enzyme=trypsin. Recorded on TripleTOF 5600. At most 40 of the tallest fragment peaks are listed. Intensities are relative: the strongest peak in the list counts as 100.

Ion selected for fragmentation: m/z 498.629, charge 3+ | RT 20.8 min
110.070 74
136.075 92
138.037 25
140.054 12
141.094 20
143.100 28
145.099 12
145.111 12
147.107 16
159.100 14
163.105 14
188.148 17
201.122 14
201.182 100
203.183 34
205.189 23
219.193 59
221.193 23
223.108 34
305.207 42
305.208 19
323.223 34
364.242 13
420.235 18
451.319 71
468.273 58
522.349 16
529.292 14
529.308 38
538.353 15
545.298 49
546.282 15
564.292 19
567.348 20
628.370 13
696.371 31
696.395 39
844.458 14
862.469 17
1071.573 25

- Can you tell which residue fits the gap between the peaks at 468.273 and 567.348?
  Subtraction gives 99.075, which matches the residue mass of valine (V) (99.068).

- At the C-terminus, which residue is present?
  K (lysine).

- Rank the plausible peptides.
  (itraq8)-YVELYAK(itraq8), probability 98%

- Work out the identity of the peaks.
  - 136.075: Y immonium
- 451.319: y1
- 468.273: b1
- 522.349: y2
- 567.348: b2
- 696.395: b3

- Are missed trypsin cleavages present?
  There are none.

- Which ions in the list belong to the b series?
  b1, b2 and b3.

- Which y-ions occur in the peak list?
  y1 and y2.